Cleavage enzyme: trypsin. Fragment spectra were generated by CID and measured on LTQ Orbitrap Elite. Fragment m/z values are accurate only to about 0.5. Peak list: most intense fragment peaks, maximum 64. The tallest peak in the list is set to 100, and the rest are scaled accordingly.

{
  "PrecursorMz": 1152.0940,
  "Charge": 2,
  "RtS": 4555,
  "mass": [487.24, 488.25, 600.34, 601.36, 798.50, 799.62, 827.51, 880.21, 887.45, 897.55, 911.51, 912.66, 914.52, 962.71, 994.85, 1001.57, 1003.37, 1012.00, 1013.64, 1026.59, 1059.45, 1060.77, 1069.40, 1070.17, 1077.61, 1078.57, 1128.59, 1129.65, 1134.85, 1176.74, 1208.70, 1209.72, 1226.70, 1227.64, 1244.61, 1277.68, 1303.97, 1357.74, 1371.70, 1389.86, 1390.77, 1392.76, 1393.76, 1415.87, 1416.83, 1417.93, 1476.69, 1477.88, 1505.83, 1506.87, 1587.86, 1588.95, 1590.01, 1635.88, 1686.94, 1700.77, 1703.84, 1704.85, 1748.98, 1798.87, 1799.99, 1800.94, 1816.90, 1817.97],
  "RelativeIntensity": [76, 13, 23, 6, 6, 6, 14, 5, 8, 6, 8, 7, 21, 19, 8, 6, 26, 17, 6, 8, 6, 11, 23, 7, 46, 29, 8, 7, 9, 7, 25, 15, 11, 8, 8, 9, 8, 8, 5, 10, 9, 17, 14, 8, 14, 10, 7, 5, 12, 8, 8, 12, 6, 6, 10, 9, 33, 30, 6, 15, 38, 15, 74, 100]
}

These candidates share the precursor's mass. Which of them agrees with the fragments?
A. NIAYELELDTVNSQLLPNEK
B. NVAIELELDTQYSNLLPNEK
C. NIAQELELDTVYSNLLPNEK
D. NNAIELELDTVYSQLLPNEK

The peptide is NIAQELELDTVYSNLLPNEK (C). The matched b and y ions number 6 for A, 10 for B, 18 for C and 6 for D.

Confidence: 99%
Interpreted peaks: 487.24 [y4]; 600.34 [y5 +L]; 827.51 [y7 +NL]; 914.52 [y8 +S]; 1077.61 [y9 +Y]; 1176.74 [y10 +V]; 1277.68 [y11 +T]; 1392.76 [y12 +D]; 1505.83 [y13 +L]; 1003.37 [y17^2]; 798.50 [b7]; 911.51 [b8 +L]; 1026.59 [b9 +D]; 1226.70 [b11 +TV]; 1389.86 [b12 +Y]; 1476.69 [b13 +S]; 1703.84 [b15 +NL]; 1816.90 [b16 +L]; 897.55 [y8-NH3]; 1059.45 [y9-H2O]; 1208.70 [b11-H2O]; 1371.70 [b12-H2O]; 1686.94 [b15-NH3]; 1798.87 [b16-H2O]; 1799.99 [b16-NH3]; 488.25 [y4 M+1]; 601.36 [y5 M+1]; 1078.57 [y9 M+1]; 1209.72 [b11-H2O M+1]; 1227.64 [b11 M+1]; 1390.77 [b12 M+1]; 1393.76 [y12 M+1]; 1477.88 [b13 M+1]; 1506.87 [y13 M+1]; 1704.85 [b15 M+1]; 1800.94 [b16-NH3 M+1]; 1817.97 [b16 M+1]